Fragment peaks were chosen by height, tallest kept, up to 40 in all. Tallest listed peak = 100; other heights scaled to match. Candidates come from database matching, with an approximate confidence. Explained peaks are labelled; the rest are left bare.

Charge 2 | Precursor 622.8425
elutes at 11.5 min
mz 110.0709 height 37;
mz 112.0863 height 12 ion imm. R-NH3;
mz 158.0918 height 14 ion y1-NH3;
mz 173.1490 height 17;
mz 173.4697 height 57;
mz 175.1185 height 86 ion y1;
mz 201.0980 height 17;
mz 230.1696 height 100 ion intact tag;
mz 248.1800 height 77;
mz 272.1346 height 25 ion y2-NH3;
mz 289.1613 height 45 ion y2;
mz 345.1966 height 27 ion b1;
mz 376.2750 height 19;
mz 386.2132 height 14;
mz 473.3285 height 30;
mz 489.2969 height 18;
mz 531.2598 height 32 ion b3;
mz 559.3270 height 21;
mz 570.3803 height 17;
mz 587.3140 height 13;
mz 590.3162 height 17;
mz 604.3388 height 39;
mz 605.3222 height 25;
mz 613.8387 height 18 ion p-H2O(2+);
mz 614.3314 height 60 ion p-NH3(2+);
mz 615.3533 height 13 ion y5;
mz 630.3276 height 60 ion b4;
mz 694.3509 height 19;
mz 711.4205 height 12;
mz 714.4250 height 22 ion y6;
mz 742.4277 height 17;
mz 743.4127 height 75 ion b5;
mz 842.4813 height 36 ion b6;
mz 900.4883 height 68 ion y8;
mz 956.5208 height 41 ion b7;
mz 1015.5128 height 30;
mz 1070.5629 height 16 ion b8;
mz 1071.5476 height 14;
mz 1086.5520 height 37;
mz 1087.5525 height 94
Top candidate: (tmt)-N(deam)GEVIVNNR [99%]
Modified residues: a TMT 6/10/11-plex tag on the N-terminus and deamidation on N1
Theoretical neutral mass: 1243.6724 Da
Precursor error: -1.5 ppm
Intensity explained: 54%
Bond coverage: 7 of 8
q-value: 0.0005
From protein: Probable acetate kinase (CTHT_0010030, G0S0H4)
Position in protein: 51-59
Taxon: Chaetomium thermophilum
Stretches of unproven order: G2-E3

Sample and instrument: This sample is of Thermochaetoides thermophila origin. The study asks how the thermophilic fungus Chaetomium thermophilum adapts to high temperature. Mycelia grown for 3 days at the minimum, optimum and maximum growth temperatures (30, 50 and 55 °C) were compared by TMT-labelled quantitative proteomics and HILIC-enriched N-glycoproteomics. The sample: strain: CGMCC 3.17990; material: mycelium; medium: CCM medium; time: 3 days growth; temperature: 30, 50 and 55 °C mixed in one TMT set; fraction: 4. The sample was digested using trypsin. Acquisition: HCD on Q Exactive Plus.